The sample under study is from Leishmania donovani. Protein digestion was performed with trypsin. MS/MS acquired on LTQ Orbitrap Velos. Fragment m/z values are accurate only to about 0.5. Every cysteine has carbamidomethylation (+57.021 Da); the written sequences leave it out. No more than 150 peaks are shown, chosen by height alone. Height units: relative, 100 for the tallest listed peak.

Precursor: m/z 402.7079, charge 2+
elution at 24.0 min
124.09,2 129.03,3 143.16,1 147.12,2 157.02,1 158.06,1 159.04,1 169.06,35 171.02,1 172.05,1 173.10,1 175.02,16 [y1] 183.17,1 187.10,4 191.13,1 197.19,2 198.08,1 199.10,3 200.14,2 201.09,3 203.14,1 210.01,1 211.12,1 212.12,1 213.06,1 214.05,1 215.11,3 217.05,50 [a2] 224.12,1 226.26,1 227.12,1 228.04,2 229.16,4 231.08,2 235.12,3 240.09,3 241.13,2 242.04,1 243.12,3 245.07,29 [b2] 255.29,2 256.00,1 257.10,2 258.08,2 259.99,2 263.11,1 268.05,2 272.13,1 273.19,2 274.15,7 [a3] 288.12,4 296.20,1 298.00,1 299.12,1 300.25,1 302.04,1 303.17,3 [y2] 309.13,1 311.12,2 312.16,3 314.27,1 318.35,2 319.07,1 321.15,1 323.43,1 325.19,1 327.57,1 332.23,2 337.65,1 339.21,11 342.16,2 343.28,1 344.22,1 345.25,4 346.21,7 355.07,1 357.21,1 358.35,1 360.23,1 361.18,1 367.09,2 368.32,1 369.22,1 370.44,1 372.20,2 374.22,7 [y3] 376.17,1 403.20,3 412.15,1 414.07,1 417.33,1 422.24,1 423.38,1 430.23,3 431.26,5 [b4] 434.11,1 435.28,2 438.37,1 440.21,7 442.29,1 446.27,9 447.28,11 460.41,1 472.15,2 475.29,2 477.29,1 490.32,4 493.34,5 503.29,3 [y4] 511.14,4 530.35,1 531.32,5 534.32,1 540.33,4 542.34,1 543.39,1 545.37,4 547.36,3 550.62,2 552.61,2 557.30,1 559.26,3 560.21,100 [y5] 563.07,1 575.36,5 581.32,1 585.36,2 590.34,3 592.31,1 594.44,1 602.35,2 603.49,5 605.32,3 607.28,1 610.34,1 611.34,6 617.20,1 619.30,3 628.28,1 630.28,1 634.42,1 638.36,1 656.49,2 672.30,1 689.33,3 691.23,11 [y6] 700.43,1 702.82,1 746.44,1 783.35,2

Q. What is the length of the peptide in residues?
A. It contains 7 residues.

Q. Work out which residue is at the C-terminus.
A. Arginine (R).

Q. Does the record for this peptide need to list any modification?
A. Nope.

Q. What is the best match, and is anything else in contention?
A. IMGEAQR
Conf.: 99%

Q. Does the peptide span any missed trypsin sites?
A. No site was missed.